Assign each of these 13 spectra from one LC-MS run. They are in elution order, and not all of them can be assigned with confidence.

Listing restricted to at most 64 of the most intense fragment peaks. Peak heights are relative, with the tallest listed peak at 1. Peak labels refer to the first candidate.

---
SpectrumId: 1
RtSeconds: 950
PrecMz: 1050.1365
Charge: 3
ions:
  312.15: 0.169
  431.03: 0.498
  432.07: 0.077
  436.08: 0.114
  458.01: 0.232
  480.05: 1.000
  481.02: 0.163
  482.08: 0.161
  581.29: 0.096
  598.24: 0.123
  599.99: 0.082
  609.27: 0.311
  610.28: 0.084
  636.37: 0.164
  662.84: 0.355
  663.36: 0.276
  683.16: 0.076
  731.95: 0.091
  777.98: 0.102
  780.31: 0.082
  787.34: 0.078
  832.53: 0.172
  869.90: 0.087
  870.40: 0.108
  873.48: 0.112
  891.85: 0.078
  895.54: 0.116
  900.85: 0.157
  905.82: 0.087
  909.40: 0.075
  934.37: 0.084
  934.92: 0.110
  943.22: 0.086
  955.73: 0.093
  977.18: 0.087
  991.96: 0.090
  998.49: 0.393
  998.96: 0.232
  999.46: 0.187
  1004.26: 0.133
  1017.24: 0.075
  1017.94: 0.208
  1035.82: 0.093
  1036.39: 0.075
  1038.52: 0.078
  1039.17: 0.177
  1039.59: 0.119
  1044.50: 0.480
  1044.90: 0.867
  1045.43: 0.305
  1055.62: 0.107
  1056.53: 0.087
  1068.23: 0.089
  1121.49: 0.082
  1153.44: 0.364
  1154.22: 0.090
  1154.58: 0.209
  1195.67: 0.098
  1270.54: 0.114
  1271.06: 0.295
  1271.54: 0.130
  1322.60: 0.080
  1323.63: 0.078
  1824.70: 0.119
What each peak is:
m/z 1195.67: y10+
m/z 598.24: y10++
m/z 662.84: y11++ +E
m/z 870.40: y15++
m/z 934.92: y16++ +E
m/z 998.49: y17++ +K
m/z 1271.06: y22++
m/z 609.27: b5+
m/z 780.31: b7+ +GN
m/z 1038.52: b9+ +EE
m/z 1153.44: b10+ +D
m/z 1824.70: b16+
m/z 636.37: y5-NH3+
m/z 581.29: a5+
m/z 1044.50: precursor-H2O+++
m/z 610.28: b5+ M+1
Proposed peptide: [Gln->pyro-Glu]-QPREDGNEEDKENQGDETQGQQPPQRR
Estimated confidence: good
Modifications: cyclisation to pyroglutamate on the N-terminus; Calculated mass: 3147.3838 Da; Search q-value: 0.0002; Source protein: Y-box-binding protein 1 (YBX1, P67809); Position in protein: 254-280

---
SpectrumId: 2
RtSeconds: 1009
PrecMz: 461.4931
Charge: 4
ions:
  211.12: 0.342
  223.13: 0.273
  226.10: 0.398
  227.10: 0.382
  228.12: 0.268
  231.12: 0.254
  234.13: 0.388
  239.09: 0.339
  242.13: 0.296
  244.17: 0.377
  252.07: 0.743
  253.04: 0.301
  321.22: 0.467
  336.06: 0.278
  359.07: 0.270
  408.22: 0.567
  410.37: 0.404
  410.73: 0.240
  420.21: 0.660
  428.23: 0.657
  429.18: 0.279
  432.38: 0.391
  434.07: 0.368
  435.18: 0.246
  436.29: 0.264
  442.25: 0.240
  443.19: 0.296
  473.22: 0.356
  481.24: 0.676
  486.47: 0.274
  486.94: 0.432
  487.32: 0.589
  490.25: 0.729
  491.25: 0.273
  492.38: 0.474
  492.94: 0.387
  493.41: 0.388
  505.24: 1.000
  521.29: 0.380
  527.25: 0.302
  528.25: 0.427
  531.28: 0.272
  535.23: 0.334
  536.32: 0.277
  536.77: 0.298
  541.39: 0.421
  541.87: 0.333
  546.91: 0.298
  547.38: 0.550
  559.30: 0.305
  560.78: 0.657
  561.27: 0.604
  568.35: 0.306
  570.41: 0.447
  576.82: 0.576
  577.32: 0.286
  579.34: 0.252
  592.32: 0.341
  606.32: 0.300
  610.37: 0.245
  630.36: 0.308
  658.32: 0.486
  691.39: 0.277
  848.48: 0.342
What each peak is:
m/z 234.13: y2+ +SK
m/z 321.22: y3+ +S
m/z 408.22: y4+ +S
m/z 521.29: y5+ +L
m/z 592.32: y6+ +A
m/z 244.17: b2+ +SR
m/z 428.23: b4+ +PS
m/z 559.30: b5+ +M
m/z 630.36: b6+ +A
Proposed peptide: SRPSMANEKHLALSSSK
Estimated confidence: firm
Modifications: none; Calculated mass: 1841.9418 Da; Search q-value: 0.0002; Source protein: Protein SPT2 homolog (SPTY2D1, Q68D10); Position in protein: 265-281

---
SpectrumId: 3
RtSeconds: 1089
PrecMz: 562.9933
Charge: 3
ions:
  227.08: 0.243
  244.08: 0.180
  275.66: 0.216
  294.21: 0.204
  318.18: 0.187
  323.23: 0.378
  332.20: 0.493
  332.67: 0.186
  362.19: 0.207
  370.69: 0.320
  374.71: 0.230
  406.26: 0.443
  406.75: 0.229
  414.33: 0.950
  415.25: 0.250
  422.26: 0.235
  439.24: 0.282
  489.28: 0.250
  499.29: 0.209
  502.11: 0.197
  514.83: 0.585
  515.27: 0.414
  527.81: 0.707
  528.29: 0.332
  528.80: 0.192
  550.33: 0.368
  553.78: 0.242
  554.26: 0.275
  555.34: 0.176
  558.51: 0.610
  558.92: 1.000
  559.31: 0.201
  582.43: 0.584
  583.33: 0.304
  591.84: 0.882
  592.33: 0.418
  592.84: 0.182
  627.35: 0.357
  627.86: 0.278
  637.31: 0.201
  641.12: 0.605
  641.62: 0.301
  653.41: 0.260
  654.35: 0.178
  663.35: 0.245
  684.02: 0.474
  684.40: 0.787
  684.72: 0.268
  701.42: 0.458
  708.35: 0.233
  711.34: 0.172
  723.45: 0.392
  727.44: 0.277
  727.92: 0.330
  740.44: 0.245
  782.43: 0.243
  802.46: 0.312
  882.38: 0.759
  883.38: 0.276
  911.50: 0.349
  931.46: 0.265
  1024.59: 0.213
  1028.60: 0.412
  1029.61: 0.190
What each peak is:
m/z 414.33: y4+
m/z 582.43: y6+ +PA
m/z 653.41: y7+ +A
m/z 782.43: y8+ +E
m/z 911.50: y9+ +E
m/z 1024.59: y10+ +I
m/z 294.21: b2+ +RH
m/z 422.26: b3+ +Q
m/z 550.33: b4+ +K
m/z 275.66: b4++
m/z 663.35: b5+ +I
m/z 332.20: b5++
m/z 553.78: b9++
m/z 637.31: b11++ +PA
m/z 415.25: y4+ M+1
Proposed peptide: RHQKIIEEAPAPGIK
Estimated confidence: firm
Modifications: none; Calculated mass: 1685.9577 Da; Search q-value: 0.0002; Source protein: Methylcrotonoyl-CoA carboxylase subunit alpha, mitochondrial (MCCC1, Q96RQ3); Position in protein: 281-295

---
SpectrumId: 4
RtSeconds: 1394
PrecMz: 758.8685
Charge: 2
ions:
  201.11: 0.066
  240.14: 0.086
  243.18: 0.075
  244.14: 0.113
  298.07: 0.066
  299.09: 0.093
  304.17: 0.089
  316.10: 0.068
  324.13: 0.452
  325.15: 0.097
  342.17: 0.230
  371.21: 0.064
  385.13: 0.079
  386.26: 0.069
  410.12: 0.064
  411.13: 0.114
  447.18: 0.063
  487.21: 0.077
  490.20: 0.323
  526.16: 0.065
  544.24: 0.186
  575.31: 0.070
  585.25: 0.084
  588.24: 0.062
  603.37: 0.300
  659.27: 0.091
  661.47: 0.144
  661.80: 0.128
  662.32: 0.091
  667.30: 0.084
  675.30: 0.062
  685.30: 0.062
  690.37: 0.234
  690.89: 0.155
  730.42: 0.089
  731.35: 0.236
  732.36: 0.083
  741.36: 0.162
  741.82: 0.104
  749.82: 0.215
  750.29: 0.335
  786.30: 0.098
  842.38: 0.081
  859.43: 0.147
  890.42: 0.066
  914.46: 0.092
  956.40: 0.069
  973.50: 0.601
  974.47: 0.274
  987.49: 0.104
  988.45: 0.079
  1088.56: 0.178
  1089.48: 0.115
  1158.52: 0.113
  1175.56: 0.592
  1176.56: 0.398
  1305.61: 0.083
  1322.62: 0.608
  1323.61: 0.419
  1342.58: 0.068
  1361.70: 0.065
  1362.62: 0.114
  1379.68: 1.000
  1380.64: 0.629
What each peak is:
m/z 304.17: y2+ +ER
m/z 490.20: y3+ +W
m/z 603.37: y4+ +L
m/z 731.35: y5+ +K
m/z 859.43: y6+ +Q
m/z 973.50: y7+ +N
m/z 487.21: y7++
m/z 1088.56: y8+ +D
m/z 1175.56: y9+ +S
m/z 588.24: y9++
m/z 1322.62: y10+ +F
m/z 661.80: y10++
m/z 1379.68: y11+ +G
m/z 690.37: y11++
m/z 342.17: b3+ +HGF
m/z 544.24: b5+ +SD
m/z 786.30: b7+ +NQ
m/z 914.46: b8+ +K
m/z 1342.58: b11+ +LWE
m/z 585.25: y4-H2O+
m/z 842.38: y6-NH3+
m/z 956.40: y7-NH3+
m/z 1158.52: y9-NH3+
m/z 1305.61: y10-NH3+
m/z 1361.70: y11-H2O+
m/z 1362.62: y11-NH3+
m/z 324.13: b3-H2O+
m/z 411.13: b4-H2O+
m/z 526.16: b5-H2O+
m/z 750.29: precursor-H2O++
m/z 732.36: y5+ M+1
m/z 974.47: y7+ M+1
m/z 1089.48: y8+ M+1
m/z 1176.56: y9+ M+1
m/z 1323.61: y10+ M+1
m/z 1380.64: y11+ M+1
Proposed peptide: HGFSDNQKLWER
Estimated confidence: firm
Modifications: none; Calculated mass: 1515.7219 Da; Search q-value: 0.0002; Source protein: PEST proteolytic signal-containing nuclear protein (PCNP, Q8WW12); Position in protein: 153-164

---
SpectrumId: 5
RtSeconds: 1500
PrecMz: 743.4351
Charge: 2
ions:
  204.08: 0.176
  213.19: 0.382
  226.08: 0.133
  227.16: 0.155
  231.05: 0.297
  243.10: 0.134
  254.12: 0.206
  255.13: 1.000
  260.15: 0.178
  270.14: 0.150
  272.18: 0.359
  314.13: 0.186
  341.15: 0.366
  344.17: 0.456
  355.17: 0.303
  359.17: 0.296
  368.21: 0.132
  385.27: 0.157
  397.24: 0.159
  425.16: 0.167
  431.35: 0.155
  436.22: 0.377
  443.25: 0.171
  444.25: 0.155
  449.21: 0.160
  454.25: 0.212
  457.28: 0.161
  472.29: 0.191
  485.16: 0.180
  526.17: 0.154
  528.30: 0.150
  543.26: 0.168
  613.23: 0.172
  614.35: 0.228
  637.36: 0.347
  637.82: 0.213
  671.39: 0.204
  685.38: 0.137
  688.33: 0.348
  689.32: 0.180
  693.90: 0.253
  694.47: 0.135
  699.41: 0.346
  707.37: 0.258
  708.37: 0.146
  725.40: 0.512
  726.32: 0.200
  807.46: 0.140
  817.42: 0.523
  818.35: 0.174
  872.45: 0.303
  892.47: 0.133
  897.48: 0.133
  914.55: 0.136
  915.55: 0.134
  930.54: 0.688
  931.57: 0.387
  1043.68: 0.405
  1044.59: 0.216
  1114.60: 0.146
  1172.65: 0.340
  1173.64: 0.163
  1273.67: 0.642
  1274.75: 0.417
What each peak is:
m/z 431.35: y3+ +RKK
m/z 688.33: y5+ +QE
m/z 817.42: y6+ +E
m/z 930.54: y7+ +L
m/z 1043.68: y8+ +L
m/z 1172.65: y9+ +E
m/z 1273.67: y10+ +T
m/z 637.36: y10++
m/z 693.90: y11++ +L
m/z 213.19: b2+ +VL
m/z 314.13: b3+ +T
m/z 443.25: b4+ +E
m/z 671.39: y5-NH3+
m/z 425.16: b4-H2O+
m/z 528.30: a5+
m/z 689.32: y5+ M+1
m/z 818.35: y6+ M+1
m/z 931.57: y7+ M+1
m/z 1044.59: y8+ M+1
m/z 1173.64: y9+ M+1
m/z 1274.75: y10+ M+1
Proposed peptide: VLTELLEQERKK
Estimated confidence: firm
Modifications: none; Calculated mass: 1484.8562 Da; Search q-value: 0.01; Source protein: Treacle protein (TCOF1, Q13428); Position in protein: 1318-1329

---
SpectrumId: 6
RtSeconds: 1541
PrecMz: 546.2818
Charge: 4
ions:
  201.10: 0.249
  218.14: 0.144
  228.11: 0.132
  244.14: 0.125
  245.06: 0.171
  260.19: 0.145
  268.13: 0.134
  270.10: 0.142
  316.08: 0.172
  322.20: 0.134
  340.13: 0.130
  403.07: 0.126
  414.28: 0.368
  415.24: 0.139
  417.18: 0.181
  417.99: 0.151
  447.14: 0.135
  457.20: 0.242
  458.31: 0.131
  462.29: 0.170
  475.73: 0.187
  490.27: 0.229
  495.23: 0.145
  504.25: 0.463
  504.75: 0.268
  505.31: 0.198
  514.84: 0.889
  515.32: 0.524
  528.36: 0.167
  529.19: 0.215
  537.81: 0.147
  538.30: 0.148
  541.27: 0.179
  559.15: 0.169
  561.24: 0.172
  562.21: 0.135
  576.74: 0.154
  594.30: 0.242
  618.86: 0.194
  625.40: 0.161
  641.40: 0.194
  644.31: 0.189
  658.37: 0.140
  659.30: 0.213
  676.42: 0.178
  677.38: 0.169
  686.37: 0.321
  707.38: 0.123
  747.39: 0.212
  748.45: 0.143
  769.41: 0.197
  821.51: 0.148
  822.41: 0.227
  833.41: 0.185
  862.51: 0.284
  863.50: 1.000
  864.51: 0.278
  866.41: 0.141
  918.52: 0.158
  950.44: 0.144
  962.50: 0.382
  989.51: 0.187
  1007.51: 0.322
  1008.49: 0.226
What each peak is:
m/z 218.14: y2+ +AK
m/z 414.28: y4+ +PV
m/z 644.31: y6+ +TE
m/z 260.19: b4++
m/z 747.39: b6+ +VE
m/z 989.51: b8+ +IE
m/z 495.23: b8++
m/z 576.74: b9++ +Y
m/z 641.40: b10++ +E
m/z 201.10: y2-NH3+
m/z 268.13: b2-NH3+
m/z 415.24: y4+ M+1
Proposed peptide: KRAYVEIEYEQETEPVAK
Estimated confidence: firm
Modifications: none; Calculated mass: 2181.0954 Da; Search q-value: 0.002; Source protein: Protein MAK16 homolog (MAK16, Q9BXY0); Position in protein: 279-296

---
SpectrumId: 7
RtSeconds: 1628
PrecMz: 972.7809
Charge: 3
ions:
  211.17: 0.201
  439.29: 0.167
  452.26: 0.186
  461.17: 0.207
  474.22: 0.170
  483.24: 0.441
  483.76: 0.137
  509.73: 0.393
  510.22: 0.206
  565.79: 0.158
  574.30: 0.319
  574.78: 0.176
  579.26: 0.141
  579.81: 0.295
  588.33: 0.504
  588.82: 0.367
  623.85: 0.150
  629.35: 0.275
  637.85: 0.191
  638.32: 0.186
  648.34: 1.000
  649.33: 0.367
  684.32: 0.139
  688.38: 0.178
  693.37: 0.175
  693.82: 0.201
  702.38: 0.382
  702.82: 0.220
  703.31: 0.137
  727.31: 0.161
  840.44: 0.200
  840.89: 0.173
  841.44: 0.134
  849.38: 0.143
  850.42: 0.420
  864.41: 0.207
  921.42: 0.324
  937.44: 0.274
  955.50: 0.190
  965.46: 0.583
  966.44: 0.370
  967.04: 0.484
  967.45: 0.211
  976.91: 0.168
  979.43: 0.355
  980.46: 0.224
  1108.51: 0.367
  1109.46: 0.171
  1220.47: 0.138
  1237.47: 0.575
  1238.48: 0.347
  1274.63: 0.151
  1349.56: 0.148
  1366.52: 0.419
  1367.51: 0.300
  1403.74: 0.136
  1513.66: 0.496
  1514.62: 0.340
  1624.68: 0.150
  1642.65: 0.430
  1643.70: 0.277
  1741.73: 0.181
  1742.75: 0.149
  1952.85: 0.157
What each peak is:
m/z 648.34: y5+
m/z 850.42: y7+ +SD
m/z 979.43: y8+ +E
m/z 1108.51: y9+ +E
m/z 1237.47: y10+ +E
m/z 1366.52: y11+ +E
m/z 1513.66: y12+ +F
m/z 1642.65: y13+ +E
m/z 1741.73: y14+ +V
m/z 976.91: y16++ +PL
m/z 727.31: b7+
m/z 864.41: b8+ +H
m/z 965.46: b9+ +T
m/z 483.24: b9++
m/z 588.33: b11++ +PL
m/z 1274.63: b12+ +V
m/z 637.85: b12++
m/z 1403.74: b13+ +E
m/z 702.38: b13++
m/z 840.44: b15++ +FE
m/z 1220.47: y10-NH3+
m/z 1349.56: y11-NH3+
m/z 1624.68: y13-H2O+
m/z 439.29: b5-H2O+
m/z 693.37: b13-H2O++
m/z 937.44: a9+
m/z 967.04: precursor-H2O+++
m/z 649.33: y5+ M+1
m/z 966.44: b9+ M+1
m/z 980.46: y8+ M+1
m/z 1109.46: y9+ M+1
m/z 1238.48: y10+ M+1
m/z 1367.51: y11+ M+1
m/z 1514.62: y12+ M+1
m/z 1643.70: y13+ M+1
m/z 1742.75: y14+ M+1
Proposed peptide: EGAQANRHTPLVEFEEEESDKRESE
Estimated confidence: firm
Modifications: none; Calculated mass: 2915.3169 Da; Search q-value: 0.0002; Source protein: Methylcrotonoyl-CoA carboxylase subunit alpha, mitochondrial (MCCC1, Q96RQ3); Position in protein: 701-725

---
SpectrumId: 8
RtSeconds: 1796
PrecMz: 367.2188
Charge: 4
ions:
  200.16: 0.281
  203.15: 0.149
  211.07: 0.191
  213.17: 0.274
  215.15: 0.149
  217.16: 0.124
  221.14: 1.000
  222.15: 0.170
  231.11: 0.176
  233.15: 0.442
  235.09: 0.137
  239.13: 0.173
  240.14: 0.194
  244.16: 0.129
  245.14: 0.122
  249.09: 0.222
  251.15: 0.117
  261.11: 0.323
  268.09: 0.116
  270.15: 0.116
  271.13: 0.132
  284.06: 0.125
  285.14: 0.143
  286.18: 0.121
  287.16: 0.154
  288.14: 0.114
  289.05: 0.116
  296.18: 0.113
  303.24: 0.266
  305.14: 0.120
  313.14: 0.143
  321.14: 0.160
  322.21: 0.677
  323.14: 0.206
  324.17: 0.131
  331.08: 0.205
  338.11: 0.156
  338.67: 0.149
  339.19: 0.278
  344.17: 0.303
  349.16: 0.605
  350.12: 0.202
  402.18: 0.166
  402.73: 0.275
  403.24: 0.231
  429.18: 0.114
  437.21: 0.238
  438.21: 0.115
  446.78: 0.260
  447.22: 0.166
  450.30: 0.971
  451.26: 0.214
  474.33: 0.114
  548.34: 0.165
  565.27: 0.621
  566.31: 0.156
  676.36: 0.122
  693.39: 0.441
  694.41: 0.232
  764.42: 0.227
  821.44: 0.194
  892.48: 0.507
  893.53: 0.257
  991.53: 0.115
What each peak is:
m/z 303.24: y2+ +RK
m/z 450.30: y3+ +F
m/z 565.27: y4+ +D
m/z 693.39: y5+ +K
m/z 821.44: y6+ +Q
m/z 892.48: y7+ +A
m/z 446.78: y7++
m/z 991.53: y8+ +V
m/z 215.15: b2+ +LT
m/z 676.36: y5-NH3+
m/z 344.17: b3-H2O+
m/z 566.31: y4+ M+1
m/z 694.41: y5+ M+1
m/z 893.53: y7+ M+1
Proposed peptide: LTFLVAQKDFRK
Estimated confidence: firm
Modifications: none; Calculated mass: 1464.8453 Da; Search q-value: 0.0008; Source protein: Acetyl-CoA carboxylase 1 (ACACA, Q13085); Position in protein: 1327-1338

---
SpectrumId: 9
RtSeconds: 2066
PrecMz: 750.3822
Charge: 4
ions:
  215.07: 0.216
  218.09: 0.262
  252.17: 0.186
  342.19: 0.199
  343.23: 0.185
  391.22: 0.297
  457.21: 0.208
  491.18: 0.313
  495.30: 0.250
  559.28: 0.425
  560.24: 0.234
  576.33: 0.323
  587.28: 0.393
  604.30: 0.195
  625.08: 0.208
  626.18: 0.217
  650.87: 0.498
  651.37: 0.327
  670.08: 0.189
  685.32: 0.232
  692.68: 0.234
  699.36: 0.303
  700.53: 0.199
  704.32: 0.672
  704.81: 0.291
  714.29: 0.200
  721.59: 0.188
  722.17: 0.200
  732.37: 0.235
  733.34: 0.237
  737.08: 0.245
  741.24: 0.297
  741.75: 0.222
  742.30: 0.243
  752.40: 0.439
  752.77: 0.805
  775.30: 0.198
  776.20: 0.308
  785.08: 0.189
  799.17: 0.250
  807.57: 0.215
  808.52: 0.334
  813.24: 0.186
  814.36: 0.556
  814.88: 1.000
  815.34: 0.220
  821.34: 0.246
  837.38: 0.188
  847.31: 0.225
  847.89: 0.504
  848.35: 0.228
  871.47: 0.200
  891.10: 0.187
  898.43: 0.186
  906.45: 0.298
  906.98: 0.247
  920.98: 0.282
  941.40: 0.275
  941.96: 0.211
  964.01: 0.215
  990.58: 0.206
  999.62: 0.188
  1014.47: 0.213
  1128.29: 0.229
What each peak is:
m/z 218.09: y2+ +AK
m/z 799.17: y8+
m/z 391.22: b3+ +KDM[Oxidation]
m/z 651.37: b5+ +LF
m/z 625.08: b10++
m/z 847.31: b14++
Proposed peptide: KDM[Oxidation]LFNQLIEM[Oxidation]ALLSLGYSHSSAAQAK
Estimated confidence: tentative

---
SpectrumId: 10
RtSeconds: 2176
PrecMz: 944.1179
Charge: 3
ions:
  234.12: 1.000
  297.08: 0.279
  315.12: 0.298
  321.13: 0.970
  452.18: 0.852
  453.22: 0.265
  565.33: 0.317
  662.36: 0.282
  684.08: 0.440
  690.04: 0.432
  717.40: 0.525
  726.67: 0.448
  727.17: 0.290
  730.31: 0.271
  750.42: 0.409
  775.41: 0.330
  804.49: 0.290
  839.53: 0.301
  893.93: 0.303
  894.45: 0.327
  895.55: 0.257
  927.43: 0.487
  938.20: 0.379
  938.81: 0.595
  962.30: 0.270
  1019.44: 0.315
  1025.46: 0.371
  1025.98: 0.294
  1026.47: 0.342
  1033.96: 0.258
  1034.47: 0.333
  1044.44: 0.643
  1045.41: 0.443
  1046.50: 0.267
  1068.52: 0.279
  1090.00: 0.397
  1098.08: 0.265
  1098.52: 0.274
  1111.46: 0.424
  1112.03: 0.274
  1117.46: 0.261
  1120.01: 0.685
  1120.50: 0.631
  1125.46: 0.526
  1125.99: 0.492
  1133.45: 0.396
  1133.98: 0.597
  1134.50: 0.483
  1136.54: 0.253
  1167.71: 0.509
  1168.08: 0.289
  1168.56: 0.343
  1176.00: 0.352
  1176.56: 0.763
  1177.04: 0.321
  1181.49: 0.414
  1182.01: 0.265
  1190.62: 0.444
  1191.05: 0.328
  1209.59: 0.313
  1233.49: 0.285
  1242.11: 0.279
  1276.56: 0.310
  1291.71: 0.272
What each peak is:
m/z 234.12: y2+ +SK
m/z 321.13: y3+ +S
m/z 452.18: y4+ +M
m/z 565.33: y5+ +I
m/z 893.93: y15++
m/z 839.53: y21+++
m/z 315.12: b3+ +QAD
m/z 1044.44: b9+
m/z 1181.49: b10+ +H
m/z 1034.47: b17++
m/z 1098.08: b18++ +Q
m/z 1133.98: b19++ +A
m/z 297.08: b3-H2O+
m/z 938.20: precursor-H2O+++
m/z 453.22: y4+ M+1
m/z 1045.41: b9+ M+1
Proposed peptide: QADVFPDRDHFGRTFYNQAIMSSK
Estimated confidence: good
Modifications: none; Calculated mass: 2829.3293 Da; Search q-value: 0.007; Source protein: Methylcrotonoyl-CoA carboxylase beta chain, mitochondrial (MCCC2, Q9HCC0); Position in protein: 181-204

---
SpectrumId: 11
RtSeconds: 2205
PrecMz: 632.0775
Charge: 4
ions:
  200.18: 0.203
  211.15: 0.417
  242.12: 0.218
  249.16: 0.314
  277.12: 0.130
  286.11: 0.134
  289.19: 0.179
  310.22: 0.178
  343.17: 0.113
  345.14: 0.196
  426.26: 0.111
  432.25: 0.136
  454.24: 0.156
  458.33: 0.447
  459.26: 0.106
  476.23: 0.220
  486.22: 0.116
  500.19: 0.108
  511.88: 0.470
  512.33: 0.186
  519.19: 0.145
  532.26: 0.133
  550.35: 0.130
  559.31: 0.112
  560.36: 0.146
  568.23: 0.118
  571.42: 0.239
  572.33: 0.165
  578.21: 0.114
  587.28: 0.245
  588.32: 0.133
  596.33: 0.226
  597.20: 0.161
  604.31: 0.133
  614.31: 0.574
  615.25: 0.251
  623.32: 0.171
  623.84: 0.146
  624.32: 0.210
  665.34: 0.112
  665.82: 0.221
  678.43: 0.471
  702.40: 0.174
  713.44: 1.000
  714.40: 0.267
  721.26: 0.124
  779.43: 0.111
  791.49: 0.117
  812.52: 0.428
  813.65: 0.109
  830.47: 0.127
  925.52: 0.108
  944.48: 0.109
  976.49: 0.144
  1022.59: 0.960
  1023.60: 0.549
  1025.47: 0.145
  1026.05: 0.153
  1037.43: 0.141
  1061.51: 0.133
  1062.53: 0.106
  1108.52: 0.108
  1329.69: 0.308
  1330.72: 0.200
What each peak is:
m/z 458.33: y4+
m/z 571.42: y5+ +I
m/z 702.40: y6+ +M
m/z 830.47: y7+ +K
m/z 559.31: y10++ +TGE
m/z 1329.69: y12+ +PD
m/z 665.82: y12++
m/z 944.48: y17++
m/z 200.18: b2+ +AK
m/z 476.23: b4+ +YI
m/z 812.52: y7-H2O+
m/z 345.14: y3+ or b3-H2O+
m/z 1025.47: y18++ or b18-H2O++
m/z 813.65: y7-H2O+ M+1
m/z 1330.72: y12+ M+1
Proposed peptide: AKYIYDSAFHPDTGEKMILIGR
Estimated confidence: firm
Modifications: none; Calculated mass: 2524.2784 Da; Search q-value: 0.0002; Source protein: Sideroflexin-1 (SFXN1, Q9H9B4); Position in protein: 71-92

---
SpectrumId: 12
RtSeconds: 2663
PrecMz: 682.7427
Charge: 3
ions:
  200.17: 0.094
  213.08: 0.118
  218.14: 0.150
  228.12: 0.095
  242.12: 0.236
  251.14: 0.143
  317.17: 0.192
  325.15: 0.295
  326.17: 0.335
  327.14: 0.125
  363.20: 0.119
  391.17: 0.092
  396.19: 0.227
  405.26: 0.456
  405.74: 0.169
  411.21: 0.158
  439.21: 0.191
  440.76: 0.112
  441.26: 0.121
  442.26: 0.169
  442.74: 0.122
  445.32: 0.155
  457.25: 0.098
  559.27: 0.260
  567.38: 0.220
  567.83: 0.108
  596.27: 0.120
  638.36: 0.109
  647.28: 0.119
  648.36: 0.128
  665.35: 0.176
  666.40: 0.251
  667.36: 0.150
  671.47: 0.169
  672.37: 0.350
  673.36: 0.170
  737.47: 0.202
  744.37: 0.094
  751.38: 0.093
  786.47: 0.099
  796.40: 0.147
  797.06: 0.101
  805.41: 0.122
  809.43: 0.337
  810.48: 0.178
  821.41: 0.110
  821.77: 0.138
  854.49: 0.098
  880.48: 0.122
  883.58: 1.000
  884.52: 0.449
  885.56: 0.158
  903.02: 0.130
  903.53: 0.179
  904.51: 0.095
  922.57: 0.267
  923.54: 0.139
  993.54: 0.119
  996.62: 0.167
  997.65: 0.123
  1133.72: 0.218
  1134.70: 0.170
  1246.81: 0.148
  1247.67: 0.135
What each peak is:
m/z 218.14: y2+ +AK
m/z 317.17: y3+ +V
m/z 445.32: y4+ +K
m/z 671.47: y6+ +II
m/z 786.47: y7+ +D
m/z 883.58: y8+ +P
m/z 442.26: y8++
m/z 996.62: y9+ +I
m/z 1133.72: y10+ +H
m/z 567.38: y10++
m/z 1246.81: y11+ +L
m/z 854.49: y15++
m/z 903.53: y16++ +P
m/z 242.12: b3+ +GLA
m/z 457.25: b9++
m/z 200.17: y2-H2O+
m/z 884.52: y8+ M+1
m/z 997.65: y9+ M+1
m/z 1134.70: y10+ M+1
m/z 1247.67: y11+ M+1
Proposed peptide: GLAPVQAYLHIPDIIKVAK
Estimated confidence: firm
Modifications: none; Calculated mass: 2045.2037 Da; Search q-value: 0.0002; Source protein: Pyruvate carboxylase, mitochondrial (PC, P11498); Position in protein: 89-107

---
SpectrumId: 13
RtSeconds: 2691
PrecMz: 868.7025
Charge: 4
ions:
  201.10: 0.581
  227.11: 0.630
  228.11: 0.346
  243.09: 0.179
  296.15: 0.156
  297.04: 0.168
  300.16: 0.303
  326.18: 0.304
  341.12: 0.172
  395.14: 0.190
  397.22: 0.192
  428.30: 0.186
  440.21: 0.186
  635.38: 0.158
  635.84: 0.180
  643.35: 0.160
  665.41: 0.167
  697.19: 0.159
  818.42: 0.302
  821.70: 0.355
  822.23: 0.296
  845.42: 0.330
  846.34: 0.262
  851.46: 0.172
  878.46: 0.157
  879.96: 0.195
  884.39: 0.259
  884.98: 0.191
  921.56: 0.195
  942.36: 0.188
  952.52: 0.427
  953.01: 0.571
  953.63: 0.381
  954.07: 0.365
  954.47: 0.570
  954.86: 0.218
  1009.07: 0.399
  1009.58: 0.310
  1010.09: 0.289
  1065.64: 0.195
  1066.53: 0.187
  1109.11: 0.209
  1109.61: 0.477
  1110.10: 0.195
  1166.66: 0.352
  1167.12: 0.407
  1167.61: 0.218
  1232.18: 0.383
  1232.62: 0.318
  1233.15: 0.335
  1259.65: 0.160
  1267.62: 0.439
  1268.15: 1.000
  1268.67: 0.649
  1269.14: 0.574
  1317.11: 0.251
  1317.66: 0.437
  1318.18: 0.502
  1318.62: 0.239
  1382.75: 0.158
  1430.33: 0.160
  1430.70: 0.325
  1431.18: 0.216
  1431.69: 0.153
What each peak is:
m/z 818.42: y14++
m/z 884.39: y15++ +M
m/z 952.52: y16++ +H
m/z 1009.07: y17++ +I
m/z 1065.64: y18++ +I
m/z 1109.11: y19++ +S
m/z 1166.66: y20++ +D
m/z 1232.18: y21++ +M
m/z 1268.15: y22++ +A
m/z 845.42: y22+++
m/z 1317.66: y23++ +V
m/z 878.46: y23+++
m/z 1430.70: y25++ +PE
m/z 201.10: b2+ +SL
m/z 300.16: b3+ +V
m/z 428.30: b4+ +Q
m/z 635.38: y11++ or y16+++
m/z 921.56: y24+++ or b9-NH3+
Proposed peptide: SLVQANPEVAMDSIIHMTQHISPTQRAEVIR
Estimated confidence: firm
Modifications: none; Calculated mass: 3470.7762 Da; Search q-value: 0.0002; Source protein: Acetyl-CoA carboxylase 1 (ACACA, Q13085); Position in protein: 2306-2336

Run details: organism=Homo sapiens. Streptavidin-agarose affinity purification of biotinylated proteins from one 15 cm dish; on-bead tryptic digestion; LC-MS/MS on LTQ Orbitrap with 45 or 60 min gradients; MaxQuant analysis. The sample: strain: HEK293A; material: cells; genotype: co-transfected NTD-RRP1B and CTD-PP1g split TurboID; treatment: biotin labeling; time: 4 h biotin labeling; extract: streptavidin affinity purification, on-bead digestion. Digestion: trypsin. Instrument used: LTQ Orbitrap. Fragmentation used: HCD. MS2 resolution: low (0.5 m/z tolerance).